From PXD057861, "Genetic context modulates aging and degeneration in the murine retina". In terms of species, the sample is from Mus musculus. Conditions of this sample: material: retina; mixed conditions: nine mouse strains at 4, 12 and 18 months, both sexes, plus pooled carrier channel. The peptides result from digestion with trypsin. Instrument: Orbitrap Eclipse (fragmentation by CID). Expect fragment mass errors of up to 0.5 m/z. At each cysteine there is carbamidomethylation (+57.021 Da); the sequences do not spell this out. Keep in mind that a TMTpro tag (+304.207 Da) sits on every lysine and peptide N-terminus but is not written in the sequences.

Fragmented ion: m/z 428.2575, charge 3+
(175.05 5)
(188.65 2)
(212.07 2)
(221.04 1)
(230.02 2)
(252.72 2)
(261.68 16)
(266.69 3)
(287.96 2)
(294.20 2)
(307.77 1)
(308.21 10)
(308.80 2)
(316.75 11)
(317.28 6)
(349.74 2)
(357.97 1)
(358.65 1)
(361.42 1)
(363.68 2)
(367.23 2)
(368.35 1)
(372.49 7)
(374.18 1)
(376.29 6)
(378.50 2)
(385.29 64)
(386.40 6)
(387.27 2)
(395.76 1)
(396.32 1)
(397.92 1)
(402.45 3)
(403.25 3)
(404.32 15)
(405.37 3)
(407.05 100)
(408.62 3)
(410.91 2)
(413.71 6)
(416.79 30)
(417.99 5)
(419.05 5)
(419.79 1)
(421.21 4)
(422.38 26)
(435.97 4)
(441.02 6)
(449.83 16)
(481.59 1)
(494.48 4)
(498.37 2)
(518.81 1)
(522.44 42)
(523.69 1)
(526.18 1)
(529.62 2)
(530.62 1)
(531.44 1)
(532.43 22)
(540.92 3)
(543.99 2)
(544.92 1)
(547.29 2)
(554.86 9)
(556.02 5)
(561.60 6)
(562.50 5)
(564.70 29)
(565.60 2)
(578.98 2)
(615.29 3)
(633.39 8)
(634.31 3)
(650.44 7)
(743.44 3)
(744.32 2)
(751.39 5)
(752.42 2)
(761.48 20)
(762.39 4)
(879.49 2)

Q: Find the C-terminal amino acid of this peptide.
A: The residue is arginine (R).

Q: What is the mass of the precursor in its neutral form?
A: Using (m/z − 1.00728) × 3, the mass is 1281.751 Da.

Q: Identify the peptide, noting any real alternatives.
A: VQTQHPIR
P(correct): 99%

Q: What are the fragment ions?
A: {"385.29": "y3", "522.44": "y4", "422.38": "prec-18(3+)", "532.43": "b2", "761.48": "b4", "449.83": "b5(2+)", "261.68": "y4(2+)", "404.32": "b1", "554.86": "b7(2+)", "633.39": "b3", "650.44": "y5", "386.40": "y3 iso1", "751.39": "y6", "762.39": "b4 iso1", "405.37": "b1 iso1", "634.31": "b3 iso1", "743.44": "b4-18", "498.37": "b6(2+)", "752.42": "y6 iso1"}

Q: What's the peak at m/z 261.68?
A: The annotation at m/z 261.68 is y4(2+), which stands for the last 4 residues (HPIR), charge 2+.

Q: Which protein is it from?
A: Glucose-6-phosphate isomerase (Gpi, P06745), residues 410 to 417 (not unique: other genes encoding it, 1).

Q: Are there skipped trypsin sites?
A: No missed sites.